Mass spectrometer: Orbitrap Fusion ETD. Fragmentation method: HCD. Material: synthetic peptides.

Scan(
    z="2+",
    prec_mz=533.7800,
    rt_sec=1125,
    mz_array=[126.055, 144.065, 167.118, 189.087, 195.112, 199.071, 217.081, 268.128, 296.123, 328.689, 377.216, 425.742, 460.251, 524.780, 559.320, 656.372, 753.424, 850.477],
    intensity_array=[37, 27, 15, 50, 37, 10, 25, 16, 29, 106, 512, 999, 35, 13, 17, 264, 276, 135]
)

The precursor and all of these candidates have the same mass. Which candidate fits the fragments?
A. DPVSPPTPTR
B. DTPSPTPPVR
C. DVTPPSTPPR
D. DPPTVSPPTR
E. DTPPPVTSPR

Answer: E (DTPPPVTSPR). Matching b and y ions: 0 for A, 5 for B, 0 for C, 2 for D and 9 for E.

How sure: secure, 99%
Ion assignments: int. PP-28 = 167.118, a2 = 189.087, int. PP = 195.112, b2-18 = 199.071, b2 = 217.081, b3-18 = 296.123, y6^2 = 328.689, y7^2 = 377.216, y8^2 = 425.742, y4 = 460.251, y5 = 559.320, y6 = 656.372, y7 = 753.424, y8 = 850.477